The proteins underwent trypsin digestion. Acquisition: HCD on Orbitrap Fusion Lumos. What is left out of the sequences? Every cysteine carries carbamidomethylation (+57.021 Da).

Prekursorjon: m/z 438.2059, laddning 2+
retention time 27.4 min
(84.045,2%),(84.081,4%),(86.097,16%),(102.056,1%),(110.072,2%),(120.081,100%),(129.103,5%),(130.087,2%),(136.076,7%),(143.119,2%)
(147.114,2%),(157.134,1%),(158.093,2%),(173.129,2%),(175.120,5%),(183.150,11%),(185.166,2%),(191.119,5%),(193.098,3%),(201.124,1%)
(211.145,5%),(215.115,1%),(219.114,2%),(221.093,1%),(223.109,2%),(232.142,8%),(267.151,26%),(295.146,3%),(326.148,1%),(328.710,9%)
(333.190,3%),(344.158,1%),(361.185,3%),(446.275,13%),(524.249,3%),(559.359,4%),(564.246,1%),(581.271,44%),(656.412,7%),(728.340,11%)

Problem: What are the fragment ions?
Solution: 84.05 [Imm-E-H2O]; 102.06 [Imm-E]; 120.08 [Imm-F]; 136.08 [Imm-Y]; 158.09 [y1-NH3]; 175.12 [y1]; 193.10 [int GY-CO]; 215.12 [y2-NH3]; 221.09 [int GY]; 232.14 [y2]; 267.15 [a2]; 295.15 [b2]; 344.16 [y3-NH3]; 361.19 [y3]; 524.25 [y4]; 564.25 [y5-NH3]; 581.27 [y5]; 728.34 [y6]

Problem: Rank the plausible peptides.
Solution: FFGYEGR
Assignment confidence: 99%
Alternatives: nothing close

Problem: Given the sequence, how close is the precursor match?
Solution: The expected m/z is 438.2060, making the error -0.1 ppm.

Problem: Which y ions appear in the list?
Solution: y1, y2, y3, y4, y5 and y6.

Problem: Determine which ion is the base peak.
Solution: For m/z 120.081, the assignment is Imm-F: the immonium ion of phenylalanine.

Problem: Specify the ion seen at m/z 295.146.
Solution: The annotation at m/z 295.146 is b2, which stands for the first 2 residues (FF), charge 1+.